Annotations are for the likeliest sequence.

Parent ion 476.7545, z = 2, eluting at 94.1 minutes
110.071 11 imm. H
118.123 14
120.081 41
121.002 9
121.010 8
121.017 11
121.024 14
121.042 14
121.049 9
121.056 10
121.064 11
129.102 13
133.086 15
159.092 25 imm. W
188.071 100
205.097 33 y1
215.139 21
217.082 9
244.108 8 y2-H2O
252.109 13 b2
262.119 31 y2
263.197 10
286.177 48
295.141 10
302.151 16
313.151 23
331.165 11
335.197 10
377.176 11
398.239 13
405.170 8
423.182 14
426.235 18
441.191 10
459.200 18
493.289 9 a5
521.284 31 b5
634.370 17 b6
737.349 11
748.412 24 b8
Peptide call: HNVGLLGGW
How sure: 99%
Formula: C44H65N13O11
Bonds covered: 5 of 8
Protein: Zinc transporter ZIP4 (SLC39A4, Q6P5W5)
Residues: 624-632
Protein's organism: Homo sapiens
Neutral mass: 951.494 Da

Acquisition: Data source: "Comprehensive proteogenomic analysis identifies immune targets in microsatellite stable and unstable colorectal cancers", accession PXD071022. The sample originates from Homo sapiens. Frozen tumour tissue was homogenised and lysed in CHAPS. MHC I complexes were immunoprecipitated with W6/32, eluted with acid and peptides desalted on C18 stage tips. Runs used a nanoLC Aurora 25 cm C18 column with a 106 min gradient on an Orbitrap Ascend in DDA mode. Recorded for this sample: material: primary tumor tissue (large intestine); clinical group: colorectal adenocarcinoma; extract: HLA class I peptides (W6/32 immunoprecipitation). The peptides were analyzed without enzymatic digestion. The experiment used Orbitrap Ascend as its mass spectrometer.